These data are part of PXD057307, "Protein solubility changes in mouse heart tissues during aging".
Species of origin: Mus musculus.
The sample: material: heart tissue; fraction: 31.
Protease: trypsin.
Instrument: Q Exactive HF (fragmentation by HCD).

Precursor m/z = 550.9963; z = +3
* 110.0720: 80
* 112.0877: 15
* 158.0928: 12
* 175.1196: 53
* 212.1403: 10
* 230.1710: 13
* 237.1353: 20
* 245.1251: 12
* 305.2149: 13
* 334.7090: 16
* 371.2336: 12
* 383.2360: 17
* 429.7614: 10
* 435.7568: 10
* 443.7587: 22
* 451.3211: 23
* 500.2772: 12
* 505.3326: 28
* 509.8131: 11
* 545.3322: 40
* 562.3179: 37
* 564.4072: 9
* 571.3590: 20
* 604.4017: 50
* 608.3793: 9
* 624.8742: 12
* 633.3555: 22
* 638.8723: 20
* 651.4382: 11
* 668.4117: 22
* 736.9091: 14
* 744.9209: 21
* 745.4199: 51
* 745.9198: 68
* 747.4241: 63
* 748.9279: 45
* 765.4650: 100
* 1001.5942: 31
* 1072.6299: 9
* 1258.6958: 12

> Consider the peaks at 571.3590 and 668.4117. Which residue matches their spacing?
A residue mass of 97.0528, that of proline (P), matches the observed gap of 97.0527.

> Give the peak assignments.
175.1196 (y1); 571.3590 (y5); 668.4117 (y6); 334.7090 (y6^2); 765.4650 (y7); 383.2360 (y7^2); 509.8131 (y9^2); 545.3322 (y10^2); 562.3179 (b3); 633.3555 (b4); 443.7587 (b6^2); 638.8723 (b10^2); 158.0928 (y1-17); 245.1251 (y2-17); 1001.5942 (y9-17); 1072.6299 (y10-17); 1258.6958 (y12-17); 112.0877 (immonium R-17); 305.2149 (intact tag)

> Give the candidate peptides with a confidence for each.
[TMTpro]-AGEAPRPPPVLSR
Conf.: near certain

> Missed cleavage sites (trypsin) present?
Count: 0.

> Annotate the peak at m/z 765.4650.
m/z 765.4650: y7, the last 7 residues (PPPVLSR), charge 1+.

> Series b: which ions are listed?
b3, b4, b6 and b10.

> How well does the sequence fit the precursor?
The error is +8.0 ppm relative to the theoretical m/z of 550.9919.